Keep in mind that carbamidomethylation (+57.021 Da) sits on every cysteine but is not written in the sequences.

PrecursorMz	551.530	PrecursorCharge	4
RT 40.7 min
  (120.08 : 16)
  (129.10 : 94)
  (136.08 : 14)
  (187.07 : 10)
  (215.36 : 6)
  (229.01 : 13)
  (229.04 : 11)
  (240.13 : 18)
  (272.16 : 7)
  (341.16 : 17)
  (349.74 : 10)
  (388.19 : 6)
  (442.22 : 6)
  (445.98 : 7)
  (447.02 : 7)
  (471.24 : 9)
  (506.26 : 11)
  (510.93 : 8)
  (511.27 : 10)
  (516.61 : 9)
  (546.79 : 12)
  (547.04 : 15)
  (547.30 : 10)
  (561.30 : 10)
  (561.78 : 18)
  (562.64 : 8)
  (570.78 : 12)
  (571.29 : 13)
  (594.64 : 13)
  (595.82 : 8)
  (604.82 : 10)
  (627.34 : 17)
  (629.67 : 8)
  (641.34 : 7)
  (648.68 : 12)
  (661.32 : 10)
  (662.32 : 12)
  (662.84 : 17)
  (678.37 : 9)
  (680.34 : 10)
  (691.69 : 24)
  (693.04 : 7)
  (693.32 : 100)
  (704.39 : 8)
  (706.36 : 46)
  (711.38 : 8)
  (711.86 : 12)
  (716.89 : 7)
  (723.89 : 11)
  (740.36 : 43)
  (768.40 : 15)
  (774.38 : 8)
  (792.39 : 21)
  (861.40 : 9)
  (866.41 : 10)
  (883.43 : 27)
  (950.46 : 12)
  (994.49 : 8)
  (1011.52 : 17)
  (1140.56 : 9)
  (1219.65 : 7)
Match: KFNTSDVSAIEKN[+0.9840]KEGLHNA (firm, 98%)
Mods: deamidation on N13
Formula: C94H151N27O34
Theoretical neutral mass: 2202.0917 Da
Share of listed intensity explained: 48%
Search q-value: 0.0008
Protein: Hexokinase-1 (HK1, P19367)
Residues: 333-352
Observed mass: 2202.091 Da
Order taken from the database: K1-D6, K14-E15, G16-L17, H18-A20
Assigned peaks:
immonium F: 120.08
y2-NH3: 187.07
int SAI: 272.16
y3: 341.16
b7-NH3++: 388.19
y8++: 442.22
y13+++: 471.24
y9++: 506.26
y5: 511.27
y10-H2O++: 561.78
y10++: 570.78
y10++ isotope: 571.29
y11++: 627.34
y12++: 662.84
b6: 693.32
y13++: 706.36
y7: 768.40
b7-H2O: 774.38
b7: 792.39
b8-H2O: 861.40
y8-NH3: 866.41
y8: 883.43
b9: 950.46
y9-NH3: 994.49
y9: 1011.52
y10: 1140.56

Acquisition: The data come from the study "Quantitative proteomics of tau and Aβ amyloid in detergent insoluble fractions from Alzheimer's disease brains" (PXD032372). Sampled organism(s): Homo sapiens. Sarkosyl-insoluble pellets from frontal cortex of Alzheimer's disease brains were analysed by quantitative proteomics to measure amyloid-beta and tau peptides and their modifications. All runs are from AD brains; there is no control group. Sample conditions: material: frontal cortex; clinical group: Alzheimer's disease. Cleavage enzyme: Lys-N. MS instrument: Orbitrap Eclipse | fragmentation: HCD.